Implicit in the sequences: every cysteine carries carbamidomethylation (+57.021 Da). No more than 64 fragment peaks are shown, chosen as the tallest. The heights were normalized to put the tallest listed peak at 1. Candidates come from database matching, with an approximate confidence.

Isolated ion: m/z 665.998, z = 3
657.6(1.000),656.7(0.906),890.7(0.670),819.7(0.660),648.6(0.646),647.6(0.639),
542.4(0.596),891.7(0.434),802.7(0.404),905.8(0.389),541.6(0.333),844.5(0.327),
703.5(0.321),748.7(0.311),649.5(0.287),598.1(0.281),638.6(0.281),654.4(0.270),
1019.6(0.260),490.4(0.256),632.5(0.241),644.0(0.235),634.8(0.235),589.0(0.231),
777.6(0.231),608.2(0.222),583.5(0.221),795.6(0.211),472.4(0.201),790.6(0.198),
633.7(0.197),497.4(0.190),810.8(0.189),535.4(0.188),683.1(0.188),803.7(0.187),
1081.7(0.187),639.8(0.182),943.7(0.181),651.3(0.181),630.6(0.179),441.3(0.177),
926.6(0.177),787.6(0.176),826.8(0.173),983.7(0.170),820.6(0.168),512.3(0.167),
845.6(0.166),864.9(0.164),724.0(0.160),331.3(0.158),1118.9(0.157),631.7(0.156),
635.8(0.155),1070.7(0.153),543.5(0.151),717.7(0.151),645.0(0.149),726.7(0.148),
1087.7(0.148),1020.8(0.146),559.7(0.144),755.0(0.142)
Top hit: ADGDEGGTHQLIVASINNGK
Assignment confidence: 55%
Explained peaks:
657.6(1.000) (?),656.7(0.906) (?),890.7(0.670) (?),819.7(0.660) (y16++),648.6(0.646) (?),647.6(0.639) (y12++ or b13++),
542.4(0.596) (?),891.7(0.434) (?),802.7(0.404) (y8+),905.8(0.389) (y18++),541.6(0.333) (b11++),844.5(0.327) (?),
703.5(0.321) (y7+ or b8+),748.7(0.311) (?),649.5(0.287) (?),598.1(0.281) (b12++),638.6(0.281) (b13-H2O++ or y12-H2O++),654.4(0.270) (?),
1019.6(0.260) (?),490.4(0.256) (?),632.5(0.241) (y6+),644.0(0.235) (?),634.8(0.235) (?),589.0(0.231) (?),
777.6(0.231) (?),608.2(0.222) (?),583.5(0.221) (?),795.6(0.211) (?),472.4(0.201) (?),790.6(0.198) (?),
633.7(0.197) (?),497.4(0.190) (?),810.8(0.189) (?),535.4(0.188) (?),683.1(0.188) (b14++),803.7(0.187) (y8+ 13C),
1081.7(0.187) (b11+),639.8(0.182) (?),943.7(0.181) (?),651.3(0.181) (?),630.6(0.179) (?),441.3(0.177) (?),
926.6(0.177) (?),787.6(0.176) (?),826.8(0.173) (?),983.7(0.170) (?),820.6(0.168) (?),512.3(0.167) (?),
845.6(0.166) (?),864.9(0.164) (?),724.0(0.160) (?),331.3(0.158) (?),1118.9(0.157) (?),631.7(0.156) (?),
635.8(0.155) (?),1070.7(0.153) (?),543.5(0.151) (?),717.7(0.151) (b15-H2O++ or y14-H2O++),645.0(0.149) (?),726.7(0.148) (y14++ or b15++),
1087.7(0.148) (?),1020.8(0.146) (?),559.7(0.144) (?),755.0(0.142) (y15++)

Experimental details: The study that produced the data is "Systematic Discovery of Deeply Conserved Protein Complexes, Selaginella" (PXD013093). Source organism: Selaginella moellendorffii. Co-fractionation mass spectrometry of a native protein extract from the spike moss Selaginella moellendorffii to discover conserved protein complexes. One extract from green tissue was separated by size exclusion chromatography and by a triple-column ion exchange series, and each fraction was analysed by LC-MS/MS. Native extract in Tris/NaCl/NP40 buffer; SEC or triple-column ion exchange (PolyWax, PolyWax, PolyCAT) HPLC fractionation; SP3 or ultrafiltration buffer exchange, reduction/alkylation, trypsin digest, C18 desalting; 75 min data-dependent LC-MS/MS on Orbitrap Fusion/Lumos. The protease here was trypsin. Data acquired on Orbitrap Fusion Lumos. Fragment masses are of low resolution, good to about 0.5 m/z.